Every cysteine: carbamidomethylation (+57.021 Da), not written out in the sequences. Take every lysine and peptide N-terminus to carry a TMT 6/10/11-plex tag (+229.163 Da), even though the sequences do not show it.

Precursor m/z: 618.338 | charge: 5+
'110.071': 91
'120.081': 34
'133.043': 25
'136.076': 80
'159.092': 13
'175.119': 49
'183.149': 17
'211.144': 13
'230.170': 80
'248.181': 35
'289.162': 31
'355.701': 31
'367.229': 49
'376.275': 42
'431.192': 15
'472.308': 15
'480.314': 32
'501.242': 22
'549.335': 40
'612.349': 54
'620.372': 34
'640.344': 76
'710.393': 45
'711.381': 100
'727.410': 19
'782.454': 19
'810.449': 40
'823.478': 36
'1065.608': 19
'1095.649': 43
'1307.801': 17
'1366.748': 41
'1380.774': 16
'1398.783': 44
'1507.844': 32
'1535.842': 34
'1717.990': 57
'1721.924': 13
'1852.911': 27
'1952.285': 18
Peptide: HLCAVYYNKNPGFEIIHGLLDR
Certainty: strong
Alternative assignments: none found
Mods: only the fixed ones | Calculated mass: 3086.6530 Da | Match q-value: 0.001 | Measured neutral mass: 3086.654 Da
Fragment assignments:
b4	711.381
imm(H)	110.071
imm(Y)	136.076
cleaved tag	230.170
b3	640.344
a3	612.349
y1	175.119
b1	367.229
y6	710.393
y12	1366.748
b5	810.449
y7	823.478
imm(F)	120.081
b2	480.314
y6^2+	355.701
imm(C(cam))	133.043
y9	1065.608
a5	782.454
PGFE internal	431.192
NK internal	472.308
b10	1721.924

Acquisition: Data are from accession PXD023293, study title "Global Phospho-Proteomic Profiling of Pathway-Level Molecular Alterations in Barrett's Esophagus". The analysed material came from Homo sapiens. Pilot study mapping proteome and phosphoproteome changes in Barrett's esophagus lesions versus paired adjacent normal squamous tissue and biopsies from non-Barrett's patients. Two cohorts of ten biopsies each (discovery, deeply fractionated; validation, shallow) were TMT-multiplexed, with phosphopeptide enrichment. Sample conditions: material: esophageal biopsy; multiplexed: Barrett's esophagus, paired adjacent normal and non-Barrett's control biopsies. Protein cleavage by trypsin. The mass spectrometer was Q Exactive HF-X. Multiply charged fragments may be listed at their singly charged m/z, since the data were charge-deconvoluted.